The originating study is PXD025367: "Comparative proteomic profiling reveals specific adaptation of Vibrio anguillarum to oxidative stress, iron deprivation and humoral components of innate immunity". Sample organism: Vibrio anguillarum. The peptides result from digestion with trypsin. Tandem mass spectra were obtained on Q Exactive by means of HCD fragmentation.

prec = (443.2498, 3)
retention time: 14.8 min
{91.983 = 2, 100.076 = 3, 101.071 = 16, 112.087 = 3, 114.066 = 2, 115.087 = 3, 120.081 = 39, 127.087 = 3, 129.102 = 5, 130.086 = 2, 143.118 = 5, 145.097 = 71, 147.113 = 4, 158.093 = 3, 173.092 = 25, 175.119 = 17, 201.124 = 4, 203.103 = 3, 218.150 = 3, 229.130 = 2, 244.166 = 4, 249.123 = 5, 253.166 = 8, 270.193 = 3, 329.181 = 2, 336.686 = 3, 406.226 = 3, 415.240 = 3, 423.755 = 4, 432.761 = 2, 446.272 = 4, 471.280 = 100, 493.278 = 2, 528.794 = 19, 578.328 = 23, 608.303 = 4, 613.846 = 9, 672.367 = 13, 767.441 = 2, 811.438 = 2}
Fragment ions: 175.119 (y1), 446.272 (y4), 672.367 (y6), 336.686 (y6 2+), 471.280 (y8 2+), 528.794 (y9 2+), 578.328 (y10 2+), 613.846 (y11 2+), 173.092 (b2), 158.093 (y1-NH3), 229.130 (y2-NH3), 811.438 (y7-NH3), 406.226 (y7-NH3 2+), 145.097 (a2), 244.166 (a3), 201.124 (int TV), 270.193 (int LR), 112.087 (imm R-NH3)
Call: TAVDLRPETVAR (0.99)
Modifications: none | Monoisotopic mass: 1326.7256 Da | Matched intensity: 72% | Cleavages seen: 7 of 11 | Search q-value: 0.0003 | Neutral mass: 1326.728 Da | Order not shown by the fragments: L5-R6, P7-E8, T9-A11